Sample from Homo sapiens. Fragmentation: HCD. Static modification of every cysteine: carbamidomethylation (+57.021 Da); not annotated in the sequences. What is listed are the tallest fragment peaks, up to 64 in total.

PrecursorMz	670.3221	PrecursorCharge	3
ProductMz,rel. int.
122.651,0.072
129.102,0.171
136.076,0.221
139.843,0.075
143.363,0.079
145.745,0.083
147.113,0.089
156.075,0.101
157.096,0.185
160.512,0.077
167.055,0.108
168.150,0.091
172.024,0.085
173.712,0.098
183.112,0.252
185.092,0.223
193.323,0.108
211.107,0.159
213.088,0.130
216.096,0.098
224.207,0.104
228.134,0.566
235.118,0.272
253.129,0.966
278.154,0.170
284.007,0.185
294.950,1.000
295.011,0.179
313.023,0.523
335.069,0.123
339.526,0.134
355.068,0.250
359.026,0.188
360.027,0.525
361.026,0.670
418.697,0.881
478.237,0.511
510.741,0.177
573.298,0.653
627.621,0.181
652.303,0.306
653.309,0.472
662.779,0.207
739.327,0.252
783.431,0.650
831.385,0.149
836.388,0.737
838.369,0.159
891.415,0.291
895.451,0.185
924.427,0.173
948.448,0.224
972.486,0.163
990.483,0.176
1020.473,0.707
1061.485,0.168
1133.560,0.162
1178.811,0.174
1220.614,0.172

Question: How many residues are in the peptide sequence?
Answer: The peptide is 20 residues long.

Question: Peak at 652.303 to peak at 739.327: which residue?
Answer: The two peaks differ by 87.024; this matches serine (S), residue mass 87.032.

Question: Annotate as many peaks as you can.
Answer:
ion	m/z
y1 +H	156.075
y2 +P	253.129
y4 +PQ	478.237
y6 +SS	652.303
y7 +S	739.327
y8 +P	836.388
y8++	418.697
y10 +PS	1020.473
y10++	510.741
y11 +L	1133.560
y18++	891.415
y19++ +N	948.448
b2 +LN	228.134
y2-H2O	235.118
b2-NH3	211.107

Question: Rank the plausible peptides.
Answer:
1. LNGSDSSKSLPSPSSSPQPH (almost certain, 99%)

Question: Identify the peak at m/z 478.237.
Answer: m/z 478.237 corresponds to y4, i.e. the last 4 residues (PQPH), charge 1+.

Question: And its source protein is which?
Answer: Protein cramped-like (CRAMP1, Q96RY5), residues 1122 to 1141.